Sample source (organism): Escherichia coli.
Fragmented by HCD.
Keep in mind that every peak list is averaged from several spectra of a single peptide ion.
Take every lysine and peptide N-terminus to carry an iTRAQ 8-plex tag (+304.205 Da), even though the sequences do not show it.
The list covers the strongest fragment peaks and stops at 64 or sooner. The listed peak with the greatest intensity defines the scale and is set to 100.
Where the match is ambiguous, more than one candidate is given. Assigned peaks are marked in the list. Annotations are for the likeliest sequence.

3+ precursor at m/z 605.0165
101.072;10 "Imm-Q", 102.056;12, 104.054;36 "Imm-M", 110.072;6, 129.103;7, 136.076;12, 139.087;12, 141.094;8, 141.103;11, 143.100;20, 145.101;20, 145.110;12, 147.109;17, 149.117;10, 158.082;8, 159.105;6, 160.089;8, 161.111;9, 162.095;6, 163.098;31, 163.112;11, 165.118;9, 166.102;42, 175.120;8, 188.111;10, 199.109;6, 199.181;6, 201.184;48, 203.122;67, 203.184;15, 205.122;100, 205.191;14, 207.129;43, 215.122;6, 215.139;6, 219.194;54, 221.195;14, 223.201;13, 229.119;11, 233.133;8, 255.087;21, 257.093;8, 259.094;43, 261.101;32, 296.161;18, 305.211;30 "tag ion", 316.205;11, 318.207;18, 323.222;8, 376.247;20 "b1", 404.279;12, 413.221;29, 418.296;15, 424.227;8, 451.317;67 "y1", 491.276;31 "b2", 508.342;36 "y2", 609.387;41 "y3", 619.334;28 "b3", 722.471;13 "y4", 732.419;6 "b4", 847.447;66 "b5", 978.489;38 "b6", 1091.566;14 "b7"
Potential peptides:
1. ADQIDMLITGK - 99%
Formula: C65[13C]14H137N19[15N]2O24S | Calculated mass: 1812.0276 Da | Explained intensity: 32% | Cleavages seen: 10 of 10 | Protein match: HTH-type transcriptional regulator UlaR (ulaR, P0A9W0) | Protein positions: 221-231 | Protein's organism: Escherichia coli | Stretches of unproven order: none